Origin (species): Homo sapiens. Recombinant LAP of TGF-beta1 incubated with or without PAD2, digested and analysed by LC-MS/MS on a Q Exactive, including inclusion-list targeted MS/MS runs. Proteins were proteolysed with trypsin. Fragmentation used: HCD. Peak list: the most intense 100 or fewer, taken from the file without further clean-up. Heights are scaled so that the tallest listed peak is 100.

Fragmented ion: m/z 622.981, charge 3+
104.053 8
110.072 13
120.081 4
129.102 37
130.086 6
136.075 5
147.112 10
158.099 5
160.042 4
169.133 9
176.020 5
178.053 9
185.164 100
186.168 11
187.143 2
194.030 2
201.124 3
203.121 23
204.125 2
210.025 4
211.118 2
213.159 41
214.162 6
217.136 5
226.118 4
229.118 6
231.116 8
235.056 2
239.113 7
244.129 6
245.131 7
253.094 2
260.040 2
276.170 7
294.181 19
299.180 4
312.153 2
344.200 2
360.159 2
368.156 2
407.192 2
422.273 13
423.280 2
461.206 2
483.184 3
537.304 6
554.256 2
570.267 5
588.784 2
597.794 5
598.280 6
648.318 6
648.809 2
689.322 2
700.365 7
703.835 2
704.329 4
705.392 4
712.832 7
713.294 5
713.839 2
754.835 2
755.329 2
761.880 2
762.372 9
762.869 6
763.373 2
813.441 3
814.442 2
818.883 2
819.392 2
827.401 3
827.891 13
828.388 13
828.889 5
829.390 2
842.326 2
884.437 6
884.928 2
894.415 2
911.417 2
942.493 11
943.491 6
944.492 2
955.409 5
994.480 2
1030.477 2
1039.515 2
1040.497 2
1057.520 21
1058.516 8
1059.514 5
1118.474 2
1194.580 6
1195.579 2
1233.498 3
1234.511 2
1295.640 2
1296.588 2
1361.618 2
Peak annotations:
147.11: y1 +K
294.18: y2 +F
422.27: y3 +K
537.30: y4 +D
700.37: y5 +Y
942.49: y7 +EI
1057.52: y8 +N(+0.98)
1194.58: y9 +H
597.79: y9++
1295.64: y10 +T
648.32: y10++
712.83: y11++ +E
762.37: y12++ +V
827.89: y13++ +M
884.44: y14++ +L
213.16: b2 +VL
344.20: b3 +M
129.10: y1-H2O
130.09: y1-NH3
276.17: y2-H2O
1039.52: y8-H2O
1040.50: y8-NH3
588.78: y9-H2O++
703.84: y11-H2O++
704.33: y11-NH3++
818.88: y13-H2O++
185.16: a2
201.12: int(VE-CO)
203.12: int(MV-CO)
211.12: int(TH-CO)
217.14: int(LM-CO)
229.12: int(VE)
231.12: int(MV)
239.11: int(TH)
244.13: int(DK)
245.13: int(LM)
253.09: int(HN(+0.98))
360.16: int(MVE)
368.16: int(ETH)
407.19: int(YDK)
461.21: int(MVET)
483.18: int(ETHN(+0.98))
104.05: imm. M
110.07: imm. H
120.08: imm. F
136.08: imm. Y
186.17: a2 iso1
204.13: int(MV-CO) iso1
214.16: b2 iso1
423.28: y3 iso1
762.87: y12++ iso1
763.37: y12++ iso2
819.39: y13-H2O++ iso1
828.39: y13++ iso1
828.89: y13++ iso2
829.39: y13++ iso3
943.49: y7 iso1
944.49: y7 iso2
1058.52: y8 iso1
1059.51: y8 iso2
1195.58: y9 iso1
Best candidate: VLMVETHN(+0.98)EIYDKFK
Est. probability: 99%
Lower-ranked matches: -
Molecular formula: C85H131N19O26S; Calculated mass: 1865.9233 Da; Bond coverage: 13 of 14; From protein: Transforming growth factor beta-1 proprotein (TGFB1, P01137); Order taken from the database: E9-I10